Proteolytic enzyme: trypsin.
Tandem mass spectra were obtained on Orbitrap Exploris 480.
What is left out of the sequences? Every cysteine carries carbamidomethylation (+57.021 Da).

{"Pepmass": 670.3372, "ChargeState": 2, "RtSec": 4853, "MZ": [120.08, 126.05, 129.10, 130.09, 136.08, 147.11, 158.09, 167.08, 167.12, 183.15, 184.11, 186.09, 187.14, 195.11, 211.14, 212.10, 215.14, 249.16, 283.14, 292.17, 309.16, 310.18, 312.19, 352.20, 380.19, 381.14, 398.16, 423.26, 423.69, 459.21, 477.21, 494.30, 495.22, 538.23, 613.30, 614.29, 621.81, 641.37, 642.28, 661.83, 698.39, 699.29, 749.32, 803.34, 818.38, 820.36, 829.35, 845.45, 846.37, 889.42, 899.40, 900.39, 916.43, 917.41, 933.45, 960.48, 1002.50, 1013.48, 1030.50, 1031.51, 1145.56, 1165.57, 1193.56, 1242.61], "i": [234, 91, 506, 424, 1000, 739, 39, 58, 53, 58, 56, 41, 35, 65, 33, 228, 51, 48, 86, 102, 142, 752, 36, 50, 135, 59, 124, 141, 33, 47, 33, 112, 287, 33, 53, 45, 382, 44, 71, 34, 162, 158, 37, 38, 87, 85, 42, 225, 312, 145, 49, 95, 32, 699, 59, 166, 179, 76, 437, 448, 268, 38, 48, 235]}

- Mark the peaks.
  147.11 (y1+), 310.18 (y2+), 423.26 (y3+), 494.30 (y4+), 641.37 (y5+), 698.39 (y6+), 845.45 (y7+), 960.48 (y8+), 1031.51 (y9+), 1145.56 (y10+), 1242.61 (y11+), 621.81 (y11++), 195.11 (b2+), 309.16 (b3+), 380.19 (b4+), 495.22 (b5+), 846.37 (b8+), 917.41 (b9+), 1030.50 (b10+), 1193.56 (b11+), 129.10 (y1-H2O+), 130.09 (y1-NH3+), 292.17 (y2-H2O+), 613.30 (y11-NH3++), 477.21 (b5-H2O+), 829.35 (b8-NH3+), 899.40 (b9-H2O+), 900.39 (b9-NH3+), 1013.48 (b10-NH3+), 167.12 (a2+), 818.38 (a8+), 889.42 (a9+), 1002.50 (a10+), 1165.57 (a11+), 661.83 (precursor-NH3++), 158.09 (int. NA-CO), 184.11 (int. PN-CO), 186.09 (int. NA), 212.10 (int. PN), 283.14 (int. PNA), 398.16 (int. PNAD), 120.08 (imm F), 136.08 (imm Y)

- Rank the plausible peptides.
  PPNADFGFALYK (99%)

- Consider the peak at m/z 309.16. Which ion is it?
  m/z 309.16 is due to b3+, that is, the first 3 residues (PPN), charge 1+.

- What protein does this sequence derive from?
  Serpin domain-containing protein (LOC127368456, A0A8C4H2Q1), residues 46 to 57.